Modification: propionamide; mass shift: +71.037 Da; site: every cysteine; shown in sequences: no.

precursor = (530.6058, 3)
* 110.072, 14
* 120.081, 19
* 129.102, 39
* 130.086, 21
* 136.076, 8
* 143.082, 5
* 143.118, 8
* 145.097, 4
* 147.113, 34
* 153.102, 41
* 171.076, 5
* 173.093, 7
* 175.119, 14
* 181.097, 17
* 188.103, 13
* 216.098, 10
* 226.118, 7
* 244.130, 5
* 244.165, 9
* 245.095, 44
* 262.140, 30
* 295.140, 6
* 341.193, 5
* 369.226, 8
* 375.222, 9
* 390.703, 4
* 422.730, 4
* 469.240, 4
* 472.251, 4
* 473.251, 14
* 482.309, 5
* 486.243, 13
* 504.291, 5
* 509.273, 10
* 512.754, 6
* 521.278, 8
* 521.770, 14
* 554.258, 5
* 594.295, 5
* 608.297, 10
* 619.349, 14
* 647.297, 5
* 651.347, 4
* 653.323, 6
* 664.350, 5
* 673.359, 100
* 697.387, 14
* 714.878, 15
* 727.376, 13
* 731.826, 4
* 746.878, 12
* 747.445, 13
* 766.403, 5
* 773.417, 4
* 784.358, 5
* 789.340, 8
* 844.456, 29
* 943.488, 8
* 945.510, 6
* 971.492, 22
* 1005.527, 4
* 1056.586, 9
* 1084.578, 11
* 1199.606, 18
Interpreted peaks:
120.08,immonium F
129.10,y1-H2O
130.09,y1-NH3
147.11,y1
181.10,b2-CH4SO
244.13,y2-H2O
245.10,b2
262.14,y2
341.19,int(PSR)
375.22,y3
509.27,precursor-CH4SO+++
608.30,b11++
619.35,y5
664.35,y12-H2O++
673.36,y12++
714.88,y13-CH4SO++
746.88,y13++
1005.53,y9
ID: PM[Oxidation]PSRPSTTPFIDK (very high)
PTMs: oxidation on M2 | Share of listed intensity explained: 47% | Bonds covered: 7 of 13 | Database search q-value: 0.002 | Source protein: Microtubule-associated protein 4 (MAP4, P27816) | Order not fixed by the main ion series: P3-R5, P6-T9, P10-F11

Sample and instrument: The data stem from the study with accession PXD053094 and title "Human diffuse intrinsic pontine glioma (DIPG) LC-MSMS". The sample derives from Homo sapiens. Digestion of the proteins employed trypsin. Tandem mass spectra were obtained on Q Exactive HF by means of HCD fragmentation.